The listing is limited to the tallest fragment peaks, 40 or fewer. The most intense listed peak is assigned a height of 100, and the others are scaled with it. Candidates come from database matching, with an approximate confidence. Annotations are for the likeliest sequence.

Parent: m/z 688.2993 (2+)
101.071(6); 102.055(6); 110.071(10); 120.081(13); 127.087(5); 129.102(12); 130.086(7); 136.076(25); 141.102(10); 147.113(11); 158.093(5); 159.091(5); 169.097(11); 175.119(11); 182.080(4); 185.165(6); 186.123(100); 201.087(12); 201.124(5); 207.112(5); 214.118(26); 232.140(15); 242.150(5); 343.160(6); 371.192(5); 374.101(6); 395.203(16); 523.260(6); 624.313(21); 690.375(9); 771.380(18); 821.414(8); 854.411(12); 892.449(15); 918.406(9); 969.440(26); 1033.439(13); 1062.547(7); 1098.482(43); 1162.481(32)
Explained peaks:
101.071 → Q immonium
102.055 → E immonium
120.081 → F immonium
136.076 → Y immonium
158.093 → y1-17
175.119 → y1
186.123 → a2
214.118 → b2
232.140 → y2
343.160 → b3
395.203 → y3
523.260 → y4
624.313 → y5
771.380 → y6
854.411 → y7-64
918.406 → y7
969.440 → y8-64
1033.439 → y8
1098.482 → y9-64
1162.481 → y9
Candidate sequences:
1. NVEDM[+15.9949]FTQYGR, 99%
Matched intensity: 72%
Observed mass: 1374.584 Da

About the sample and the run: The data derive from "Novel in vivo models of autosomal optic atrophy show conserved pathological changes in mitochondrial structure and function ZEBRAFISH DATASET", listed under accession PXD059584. This sample is of Danio rerio origin. The study tests how loss of Opa1, the gene behind autosomal optic atrophy, affects mitochondrial proteins in vivo, using zebrafish opa1 crispant larvae. Heads of opa1 crispant and buffer-injected control larvae at about 123 hours post fertilisation were compared by label-free proteomics. Enzyme: trypsin. MS instrument: Q Exactive. Fragment m/z values are singly charged equivalents where a charge could be assigned, and as recorded otherwise.